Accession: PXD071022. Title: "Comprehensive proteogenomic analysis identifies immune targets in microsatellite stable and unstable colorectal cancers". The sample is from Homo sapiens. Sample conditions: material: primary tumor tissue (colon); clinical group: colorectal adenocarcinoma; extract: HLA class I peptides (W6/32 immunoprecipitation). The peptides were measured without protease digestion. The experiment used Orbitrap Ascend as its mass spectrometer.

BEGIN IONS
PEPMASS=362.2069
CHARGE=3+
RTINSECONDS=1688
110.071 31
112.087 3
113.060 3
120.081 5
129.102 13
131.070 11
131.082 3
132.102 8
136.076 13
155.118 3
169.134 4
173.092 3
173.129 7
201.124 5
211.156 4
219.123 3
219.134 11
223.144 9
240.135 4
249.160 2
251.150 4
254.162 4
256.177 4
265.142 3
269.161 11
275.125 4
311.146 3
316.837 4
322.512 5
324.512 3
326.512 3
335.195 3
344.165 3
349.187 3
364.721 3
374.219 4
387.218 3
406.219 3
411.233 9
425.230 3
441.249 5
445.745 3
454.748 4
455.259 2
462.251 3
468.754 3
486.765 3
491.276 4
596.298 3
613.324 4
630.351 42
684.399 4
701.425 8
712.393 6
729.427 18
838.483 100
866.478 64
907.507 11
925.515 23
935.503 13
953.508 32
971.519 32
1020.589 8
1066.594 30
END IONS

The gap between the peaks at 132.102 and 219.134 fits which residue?
The residue mass of serine (S) is 87.032, which matches the gap of 87.032.

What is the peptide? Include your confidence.
1. RVMSRVHSL 99%

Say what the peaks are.
110.071 -> immonium H | 112.087 -> immonium R-NH3 | 120.081 -> b2-NH3++ | 132.102 -> y1 | 201.124 -> y2-H2O | 219.134 -> y2 | 256.177 -> b2 | 387.218 -> b3 | 406.219 -> y7-H2O++ | 425.230 -> b7-NH3++ | 455.259 -> y4 | 613.324 -> b5-NH3 | 630.351 -> b5 | 701.425 -> a6 | 712.393 -> b6-NH3 | 729.427 -> b6 | 838.483 -> a7 | 866.478 -> b7 | 925.515 -> a8 | 935.503 -> b8-H2O | 953.508 -> b8

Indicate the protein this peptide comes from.
SUN domain-containing protein 2 (SUN2, Q9UH99), residues 275 to 283.

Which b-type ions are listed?
b2, b3, b5, b6, b7 and b8.

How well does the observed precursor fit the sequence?
By calculation the m/z is 362.2063, which means an error of +1.6 ppm.

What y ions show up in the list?
y1, y2 and y4.